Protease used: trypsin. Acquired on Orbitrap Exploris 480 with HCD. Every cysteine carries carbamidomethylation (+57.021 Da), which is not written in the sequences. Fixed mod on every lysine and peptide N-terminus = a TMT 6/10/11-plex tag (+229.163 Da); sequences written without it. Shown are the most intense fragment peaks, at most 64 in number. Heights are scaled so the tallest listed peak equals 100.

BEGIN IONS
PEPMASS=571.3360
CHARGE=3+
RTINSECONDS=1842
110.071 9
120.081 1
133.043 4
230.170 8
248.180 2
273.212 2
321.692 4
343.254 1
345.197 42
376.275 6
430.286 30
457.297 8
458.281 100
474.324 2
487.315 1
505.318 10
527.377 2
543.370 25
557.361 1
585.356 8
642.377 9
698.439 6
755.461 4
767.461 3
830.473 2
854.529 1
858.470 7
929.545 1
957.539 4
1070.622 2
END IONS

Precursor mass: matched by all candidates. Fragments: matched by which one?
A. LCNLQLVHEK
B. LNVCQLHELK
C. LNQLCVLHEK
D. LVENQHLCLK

It's C: LNQLCVLHEK. How many b and y ions does each candidate match? 8 for A, 5 for B, 13 for C and 2 for D.

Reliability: almost certain
Assigned peaks:
- Imm-H, 110.07
- Imm-C(cam), 133.04
- intact tag, 230.17
- y3++, 321.69
- b1, 343.25
- y1, 376.28
- b2, 457.30
- y2, 505.32
- a3, 557.36
- b3, 585.36
- y3, 642.38
- b4, 698.44
- y4, 755.46
- a5, 830.47
- y5, 854.53
- b5, 858.47
- a6, 929.55
- b6, 957.54
- b7, 1070.62